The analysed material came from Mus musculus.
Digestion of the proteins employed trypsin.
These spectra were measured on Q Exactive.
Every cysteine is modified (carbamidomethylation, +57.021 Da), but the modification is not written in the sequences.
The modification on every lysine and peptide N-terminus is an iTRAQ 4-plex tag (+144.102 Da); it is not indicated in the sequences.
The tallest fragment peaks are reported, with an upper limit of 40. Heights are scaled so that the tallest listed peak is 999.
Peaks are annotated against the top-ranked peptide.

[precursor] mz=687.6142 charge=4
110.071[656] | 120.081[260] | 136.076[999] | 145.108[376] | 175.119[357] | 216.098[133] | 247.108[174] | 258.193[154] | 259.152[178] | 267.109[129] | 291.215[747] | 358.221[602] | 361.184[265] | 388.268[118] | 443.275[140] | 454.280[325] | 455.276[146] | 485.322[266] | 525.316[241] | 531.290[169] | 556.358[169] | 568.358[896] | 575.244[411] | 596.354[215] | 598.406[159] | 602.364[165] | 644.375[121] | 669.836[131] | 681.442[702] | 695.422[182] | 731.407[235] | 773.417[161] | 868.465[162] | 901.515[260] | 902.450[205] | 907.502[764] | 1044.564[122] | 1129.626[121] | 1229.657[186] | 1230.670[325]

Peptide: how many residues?
It contains 22 residues.

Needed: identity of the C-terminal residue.
K = lysine.

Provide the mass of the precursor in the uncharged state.
The value is 2746.428 Da, the product of (m/z − 1.00728) and 4.

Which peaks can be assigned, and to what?
| m/z | ion |
|---|---|
| 291.22 | y1 |
| 454.28 | y2 |
| 525.32 | y3 |
| 596.35 | y4 |
| 695.42 | y5 |
| 907.50 | y7 |
| 1044.56 | y8 |
| 259.15 | b1 |
| 358.22 | b2 |
| 455.28 | b3 |
| 568.36 | b4 |
| 681.44 | b5 |
| 216.10 | internal-SQ |
| 110.07 | imm. H |
| 136.08 | imm. Y |
| 145.11 | tag ion |

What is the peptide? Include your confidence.
NVPILYTASQACLQHPDVAAYK, 0.99

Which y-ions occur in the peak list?
y1, y2, y3, y4, y5, y7 and y8.

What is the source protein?
Catenin alpha-1 (Ctnna1, P26231), residues 217 to 238.